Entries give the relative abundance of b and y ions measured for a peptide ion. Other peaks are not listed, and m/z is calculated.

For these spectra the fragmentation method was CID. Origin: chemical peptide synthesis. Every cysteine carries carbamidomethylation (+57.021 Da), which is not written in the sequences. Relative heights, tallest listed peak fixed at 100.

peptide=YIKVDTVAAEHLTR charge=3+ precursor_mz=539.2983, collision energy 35
263.658:11 [y4^2+]
276.167:6 [y2]
277.155:11 [b2]
363.698:11 [y6^2+]
389.251:17 [y3]
399.217:17 [y7^2+]
448.751:11 [y8^2+]
481.271:6 [b9^2+]
499.275:17 [y9^2+]
504.318:11 [b4]
526.310:22 [y4]
556.788:17 [y10^2+]
606.323:33 [y11^2+]
614.322:17 [b11^2+]
619.345:11 [b5]
655.352:17 [y5]
670.370:83 [y12^2+]
670.864:100 [b12^2+]
720.393:6 [b6]
721.388:11 [b13^2+]
726.389:28 [y6]
726.912:11 [y13^2+]
797.426:22 [y7]
819.461:6 [b7]

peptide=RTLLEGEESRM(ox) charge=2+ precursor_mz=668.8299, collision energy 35
409.186:38 [y3]
484.324:12 [b4]
538.229:12 [y4]
586.307:50 [b10^2+]
613.367:50 [b5]
724.293:25 [y6]
799.431:38 [b7]
928.473:100 [b8]

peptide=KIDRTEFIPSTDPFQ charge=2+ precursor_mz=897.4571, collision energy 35
357.213:1 [b3]
391.198:16 [y3]
506.225:2 [y4]
614.362:2 [b5]
694.304:3 [y6]
702.362:8 [b12^2+]
719.354:2 [y12^2+]
743.405:4 [b6]
750.888:3 [b13^2+]
776.868:1 [y13^2+]
791.357:73 [y7]
824.422:19 [b14^2+]
833.410:3 [y14^2+]
890.473:5 [b7]
904.441:2 [y8]
1003.557:100 [b8]
1051.510:3 [y9]
1100.610:3 [b9]
1187.642:2 [b10]
1288.690:3 [b11]
1403.717:46 [b12]
1437.701:3 [y12]
1552.728:1 [y13]

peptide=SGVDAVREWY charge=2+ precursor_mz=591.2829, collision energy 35
182.081:14 [y1]
244.129:9 [b3]
359.156:14 [b4]
368.160:10 [y2]
407.706:2 [b8^2+]
412.208:11 [y6^2+]
430.193:16 [b5]
469.722:2 [y7^2+]
497.203:4 [y3]
500.746:100 [b9^2+]
519.256:10 [y8^2+]
529.262:24 [b6]
547.767:1 [y9^2+]
653.304:52 [y4]
685.363:18 [b7]
752.373:37 [y5]
814.405:31 [b8]
823.410:19 [y6]
938.437:36 [y7]
1000.485:54 [b9]
1037.505:1 [y8]

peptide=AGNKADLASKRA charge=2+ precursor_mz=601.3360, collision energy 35
243.109:10 [b3]
246.156:3 [y2]
323.206:3 [y6^2+]
371.204:8 [b4]
414.714:13 [b9^2+]
442.241:38 [b5]
461.283:28 [y4]
478.762:5 [b10^2+]
480.285:31 [y9^2+]
532.320:5 [y5]
557.268:100 [b6]
565.817:97 [y11^2+]
645.404:75 [y6]
670.352:3 [b7]
741.389:13 [b8]
760.431:72 [y7]
831.468:82 [y8]
956.516:5 [b10]
959.563:10 [y9]

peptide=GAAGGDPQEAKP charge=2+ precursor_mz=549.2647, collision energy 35
200.103:6 [b3]
244.166:36 [y2]
257.124:6 [b4]
314.146:5 [b5]
335.182:5 [y6^2+]
392.695:4 [y7^2+]
421.206:4 [y8^2+]
429.173:52 [b6]
444.245:5 [y4]
449.717:6 [y9^2+]
485.235:58 [y10^2+]
491.733:5 [b11^2+]
520.754:8 [y11^2+]
526.226:25 [b7]
572.304:5 [y5]
654.284:30 [b8]
669.357:100 [y6]
783.327:4 [b9]
784.384:12 [y7]
841.405:11 [y8]
854.364:53 [b10]
898.427:16 [y9]
969.464:2 [y10]

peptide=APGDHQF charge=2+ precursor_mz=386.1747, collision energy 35
166.086:3 [y1]
169.097:7 [b2]
294.145:3 [y2]
303.635:8 [b6^2+]
341.146:2 [b4]
350.656:100 [y6^2+]
478.204:9 [b5]
603.252:26 [y5]
606.263:4 [b6]
700.305:3 [y6]

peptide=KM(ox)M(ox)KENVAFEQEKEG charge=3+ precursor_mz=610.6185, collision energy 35
333.177:13 [y3]
340.659:7 [b5^2+]
360.164:3 [y6^2+]
397.680:10 [b6^2+]
423.173:7 [b3]
433.698:27 [y7^2+]
447.215:20 [b7^2+]
462.219:10 [y4]
469.217:30 [y8^2+]
482.733:30 [b8^2+]
518.751:3 [y9^2+]
551.268:7 [b4]
556.267:33 [b9^2+]
620.789:13 [b10^2+]
680.311:3 [b5]
684.818:13 [b11^2+]
704.341:17 [y12^2+]
719.321:37 [y6]
749.339:70 [b12^2+]
777.859:7 [y13^2+]
794.354:3 [b6]
813.387:100 [b13^2+]
851.377:57 [y14^2+]
866.389:77 [y7]
877.908:3 [b14^2+]
893.422:7 [b7]
937.426:50 [y8]
964.459:7 [b8]

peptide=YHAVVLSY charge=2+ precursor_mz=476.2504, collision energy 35
182.081:58 [y1]
236.121:2 [b4^2+]
269.113:69 [y2]
301.130:3 [b2]
372.167:12 [b3]
382.197:21 [y3]
385.713:12 [b7^2+]
394.719:5 [y7^2+]
481.266:1 [y4]
570.303:26 [b5]
651.371:2 [y6]
683.388:83 [b6]
770.420:100 [b7]
788.430:1 [y7]

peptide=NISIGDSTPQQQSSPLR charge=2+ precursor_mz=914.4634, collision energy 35
288.203:2 [y2]
315.166:2 [b3]
385.256:7 [y3]
472.288:9 [y4]
559.320:16 [y5]
571.302:3 [y10^2+]
600.299:7 [b6]
614.818:1 [y11^2+]
672.331:1 [y12^2+]
687.378:10 [y6]
700.842:9 [y13^2+]
757.384:14 [y14^2+]
788.378:14 [b8]
800.900:47 [y15^2+]
815.437:2 [y7]
857.442:6 [y16^2+]
885.431:3 [b9]
943.496:2 [y8]
1013.490:2 [b10]
1040.548:100 [y9]
1141.596:14 [y10]
1228.628:12 [y11]
1269.607:3 [b12]
1343.655:8 [y12]
1356.639:9 [b13]
1400.676:26 [y13]
1443.671:8 [b14]
1513.760:3 [y14]
1600.792:5 [y15]
1653.808:2 [b16]

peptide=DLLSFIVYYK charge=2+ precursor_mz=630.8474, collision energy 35
229.118:21 [b2]
310.176:20 [y2]
342.202:29 [b3]
343.200:2 [y5^2+]
416.734:6 [y6^2+]
429.234:32 [b4]
460.250:5 [y7^2+]
473.239:76 [y3]
516.792:18 [y8^2+]
572.308:46 [y4]
573.334:23 [y9^2+]
576.303:15 [b5]
685.392:44 [y5]
689.387:32 [b6]
788.455:60 [b7]
832.460:49 [y6]
919.492:100 [y7]
951.519:26 [b8]
1032.576:34 [y8]
1114.582:19 [b9]